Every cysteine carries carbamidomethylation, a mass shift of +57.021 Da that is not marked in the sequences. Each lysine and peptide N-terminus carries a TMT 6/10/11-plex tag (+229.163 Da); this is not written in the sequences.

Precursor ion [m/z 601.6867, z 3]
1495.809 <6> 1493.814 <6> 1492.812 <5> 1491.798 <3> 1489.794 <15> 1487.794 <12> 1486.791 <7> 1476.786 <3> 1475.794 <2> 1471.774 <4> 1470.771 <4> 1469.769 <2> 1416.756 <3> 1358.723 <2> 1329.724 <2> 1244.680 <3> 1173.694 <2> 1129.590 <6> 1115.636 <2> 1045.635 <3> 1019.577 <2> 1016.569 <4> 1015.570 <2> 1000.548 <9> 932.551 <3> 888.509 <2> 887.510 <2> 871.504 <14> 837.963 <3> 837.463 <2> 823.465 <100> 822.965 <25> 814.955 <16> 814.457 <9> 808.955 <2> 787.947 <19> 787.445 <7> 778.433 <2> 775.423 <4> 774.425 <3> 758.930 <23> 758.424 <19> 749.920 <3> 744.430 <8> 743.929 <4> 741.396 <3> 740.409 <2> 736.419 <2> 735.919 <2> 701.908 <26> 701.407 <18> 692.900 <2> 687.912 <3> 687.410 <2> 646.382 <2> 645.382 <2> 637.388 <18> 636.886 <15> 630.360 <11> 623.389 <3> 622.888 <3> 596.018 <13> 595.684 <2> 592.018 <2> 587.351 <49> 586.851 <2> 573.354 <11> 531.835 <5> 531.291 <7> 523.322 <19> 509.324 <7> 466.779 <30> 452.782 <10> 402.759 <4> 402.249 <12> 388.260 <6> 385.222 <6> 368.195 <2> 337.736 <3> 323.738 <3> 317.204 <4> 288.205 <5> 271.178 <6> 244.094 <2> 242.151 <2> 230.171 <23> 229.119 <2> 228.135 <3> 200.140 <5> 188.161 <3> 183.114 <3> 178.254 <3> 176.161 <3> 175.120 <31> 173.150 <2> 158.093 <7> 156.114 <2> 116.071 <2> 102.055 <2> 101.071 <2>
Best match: SKEELQVENLR
Confidence: 99%
Modified residues: only the fixed ones; Calculated monoisotopic mass: 1802.0304 Da; Backbone bonds with an ion: 10 of 10; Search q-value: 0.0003; Protein match: GTP diphosphokinase (Dhaf_3609, B8FQT9); Taxon: Desulfitobacterium hafniense
Matched peaks:
| m/z | ion |
|---|---|
| 175.120 | y1 |
| 288.205 | y2 |
| 402.249 | y3 |
| 531.291 | y4 |
| 630.360 | y5 |
| 758.424 | y6 |
| 871.504 | y7 |
| 1000.548 | y8 |
| 1129.590 | y9 |
| 743.929 | y10^2 |
| 317.204 | b1 |
| 337.736 | b2^2 |
| 932.551 | b4 |
| 466.779 | b4^2 |
| 1045.635 | b5 |
| 523.322 | b5^2 |
| 1173.694 | b6 |
| 587.351 | b6^2 |
| 636.886 | b7^2 |
| 701.407 | b8^2 |
| 158.093 | y1-NH3 |
| 271.178 | y2-NH3 |
| 385.222 | y3-NH3 |
| 740.409 | y6-H2O |
| 741.396 | y6-NH3 |
| 692.900 | b8-NH3^2 |
| 749.920 | b9-NH3^2 |
| 595.684 | precursor-H2O^3 |
| 200.140 | internal QV-CO |
| 228.135 | internal QV |
| 229.119 | internal VE |
| 242.151 | internal LQ |
| 244.094 | internal EN |
| 101.071 | imm Q |
| 102.055 | imm E |
| 230.171 | cleaved tag |
| 637.388 | b7^2 isotope |
| 701.908 | b8^2 isotope |

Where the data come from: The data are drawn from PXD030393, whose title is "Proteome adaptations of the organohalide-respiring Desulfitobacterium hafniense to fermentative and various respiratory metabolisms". Species of origin: Desulfitobacterium hafniense DCB-2. Recorded for this sample: strain: DCB-2; material: cells; extract: OFF-Gel peptide fraction; fraction: 03. Proteins were digested with trypsin. Recorded with HCD fragmentation (instrument: Orbitrap Fusion Lumos).